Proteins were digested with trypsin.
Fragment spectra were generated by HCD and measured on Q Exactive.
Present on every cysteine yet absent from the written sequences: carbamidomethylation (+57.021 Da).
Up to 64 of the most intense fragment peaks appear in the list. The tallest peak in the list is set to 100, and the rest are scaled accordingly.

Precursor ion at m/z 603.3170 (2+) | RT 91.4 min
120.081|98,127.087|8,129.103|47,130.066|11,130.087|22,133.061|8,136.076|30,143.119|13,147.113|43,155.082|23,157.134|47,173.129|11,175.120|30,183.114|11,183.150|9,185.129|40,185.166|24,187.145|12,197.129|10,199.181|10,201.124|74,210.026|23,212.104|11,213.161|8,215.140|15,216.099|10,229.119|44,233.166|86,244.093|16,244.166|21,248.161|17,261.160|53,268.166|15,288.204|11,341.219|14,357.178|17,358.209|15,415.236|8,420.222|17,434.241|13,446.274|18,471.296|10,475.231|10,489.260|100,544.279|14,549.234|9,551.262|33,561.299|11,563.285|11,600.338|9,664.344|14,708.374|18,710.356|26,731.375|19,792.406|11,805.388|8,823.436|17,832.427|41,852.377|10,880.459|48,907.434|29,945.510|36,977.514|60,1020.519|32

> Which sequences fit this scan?
1) VEPGLFEWTK - good, 95%

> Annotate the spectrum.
{"y8^2": 489.260, "immonium F": 120.081, "a2": 201.124, "y8": 977.514, "y7": 880.459, "y1-H2O": 129.103, "b2": 229.119, "y1": 147.113, "y5": 710.356, "y1-NH3": 130.087, "y2": 248.161, "y6": 823.436, "int(PGL)": 268.166, "int(PGLFE)": 544.279, "y3": 434.241, "y4": 563.285, "int(PGLF)": 415.236}

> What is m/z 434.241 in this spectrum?
The peak at m/z 434.241 is assigned to y3, which represents the last 3 residues (WTK), charge 1+.